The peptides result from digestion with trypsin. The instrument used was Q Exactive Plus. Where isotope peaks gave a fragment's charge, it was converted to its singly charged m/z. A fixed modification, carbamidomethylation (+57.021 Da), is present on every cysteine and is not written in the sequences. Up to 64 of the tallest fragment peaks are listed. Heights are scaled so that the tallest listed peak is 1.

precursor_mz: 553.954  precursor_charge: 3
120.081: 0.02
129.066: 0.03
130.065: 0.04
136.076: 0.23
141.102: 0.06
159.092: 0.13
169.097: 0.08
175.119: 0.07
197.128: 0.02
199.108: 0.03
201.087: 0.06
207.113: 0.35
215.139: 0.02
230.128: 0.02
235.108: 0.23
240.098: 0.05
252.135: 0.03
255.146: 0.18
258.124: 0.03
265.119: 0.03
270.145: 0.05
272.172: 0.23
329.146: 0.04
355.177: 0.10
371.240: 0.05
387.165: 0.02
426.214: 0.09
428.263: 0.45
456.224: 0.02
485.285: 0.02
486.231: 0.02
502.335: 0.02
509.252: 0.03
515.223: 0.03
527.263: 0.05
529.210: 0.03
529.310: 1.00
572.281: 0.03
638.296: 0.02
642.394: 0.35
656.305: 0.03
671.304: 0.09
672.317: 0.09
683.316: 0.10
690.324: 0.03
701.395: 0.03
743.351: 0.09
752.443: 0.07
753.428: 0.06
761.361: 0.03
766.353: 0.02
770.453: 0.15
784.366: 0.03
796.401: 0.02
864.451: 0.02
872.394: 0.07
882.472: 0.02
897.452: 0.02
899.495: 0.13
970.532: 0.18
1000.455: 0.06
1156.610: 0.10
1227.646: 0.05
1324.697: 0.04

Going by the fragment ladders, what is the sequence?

With a charge of 3+, the precursor at m/z 553.954 amounts to 1658.840 Da as a neutral molecule.

y series, reading in from the C-terminus, initial value water plus a proton (19.018):
y1 175.119: +156.101 = R
y2 272.172: +97.053 = P
y3 371.240: +99.068 = V
y4 428.263: +57.023 = G
y5 529.310: +101.047 = T
y6 642.394: +113.084 = L/I
y7 770.453: +128.059 = Q
y8 899.495: +129.042 = E
y9 970.532: +71.037 = A
y10 1156.610: +186.078 = W
y11 1227.646: +71.036 = A
y12 1324.697: +97.051 = P
End of the y ladder to MH+: 335.15 = an open gap

b ladder, read from the N-terminal end, beginning with a proton (1.007):
b2 235.108: +234.101 = a gap that may be A + Y, or F + S, or H + P (this step gives no order)
b? 690.324: +455.216 = an open gap
b? 761.361: +71.037 = A

The complement of y 1324.697 lies 101.05 from b 235.108: T

These steps get as far as <gap 234.101>TPAWAEQLTGVPR, leaving the gaps open. Each L may be isoleucine.

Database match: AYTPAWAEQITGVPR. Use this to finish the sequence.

- AY: calculated 234.100, observed 234.101
Total: 1658.842 Da calculated, 1658.840 Da from the precursor.

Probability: 0.99
Peak identities: [(136.08, "Imm-Y"), (141.10, "internal PA-CO"), (159.09, "Imm-W"), (169.10, "internal PA"), (175.12, "y1"), (197.13, "internal VP"), (199.11, "internal TP"), (201.09, "internal AE"), (207.11, "a2"), (215.14, "internal IT"), (230.13, "internal AW-CO"), (235.11, "b2"), (252.14, "internal TPA-H2O"), (255.15, "y2-NH3"), (258.12, "internal AW"), (265.12, "internal YT"), (270.15, "internal TPA"), (272.17, "y2"), (329.15, "internal AEQ"), (355.18, "internal PAW"), (371.24, "y3"), (387.17, "internal WAE"), (426.21, "internal PAWA"), (428.26, "y4"), (456.22, "internal TPAW"), (486.23, "b5-H2O"), (515.22, "internal WAEQ"), (529.31, "y5"), (642.39, "y6"), (672.32, "b6-H2O"), (683.32, "internal PAWAEQ"), (690.32, "b6"), (743.35, "b7-H2O"), (752.44, "y7-H2O"), (753.43, "y7-NH3"), (761.36, "b7"), (770.45, "y7"), (872.39, "b8-H2O"), (882.47, "y8-NH3"), (899.50, "y8"), (970.53, "y9"), (1000.46, "b9-H2O"), (1156.61, "y10"), (1227.65, "y11"), (1324.70, "y12")]